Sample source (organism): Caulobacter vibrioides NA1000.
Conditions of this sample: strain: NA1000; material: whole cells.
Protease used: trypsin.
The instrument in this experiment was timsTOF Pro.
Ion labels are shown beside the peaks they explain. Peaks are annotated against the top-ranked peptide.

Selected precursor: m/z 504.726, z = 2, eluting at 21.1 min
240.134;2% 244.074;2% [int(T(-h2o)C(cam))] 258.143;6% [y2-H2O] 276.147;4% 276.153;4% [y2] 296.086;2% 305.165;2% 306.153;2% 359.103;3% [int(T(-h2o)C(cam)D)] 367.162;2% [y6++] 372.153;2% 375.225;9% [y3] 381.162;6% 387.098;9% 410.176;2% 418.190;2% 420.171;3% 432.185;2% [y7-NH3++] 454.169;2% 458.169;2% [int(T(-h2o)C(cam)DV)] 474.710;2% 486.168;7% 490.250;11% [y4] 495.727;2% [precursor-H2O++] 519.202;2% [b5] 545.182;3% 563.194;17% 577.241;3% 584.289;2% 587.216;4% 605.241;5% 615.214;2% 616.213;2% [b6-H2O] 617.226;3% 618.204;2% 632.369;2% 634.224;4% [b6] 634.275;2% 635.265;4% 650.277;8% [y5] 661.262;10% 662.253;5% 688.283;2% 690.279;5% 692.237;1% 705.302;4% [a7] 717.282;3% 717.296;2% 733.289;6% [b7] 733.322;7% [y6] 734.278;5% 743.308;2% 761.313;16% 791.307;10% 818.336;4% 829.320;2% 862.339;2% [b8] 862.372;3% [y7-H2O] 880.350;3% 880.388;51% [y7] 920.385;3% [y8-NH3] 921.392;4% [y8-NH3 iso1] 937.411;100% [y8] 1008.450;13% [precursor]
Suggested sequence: AGFT(-h2o)C(cam)DVEK
ID confidence: 0.90
Modified residues: dehydration on T4 and carbamidomethylation on C5
Bond coverage: 8 of 8
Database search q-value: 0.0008
From protein: Uncharacterized protein (CCNA_00398, A0A0H3C6R0)
Position in protein: 305-313
Organism: Caulobacter vibrioides
Order taken from the database: none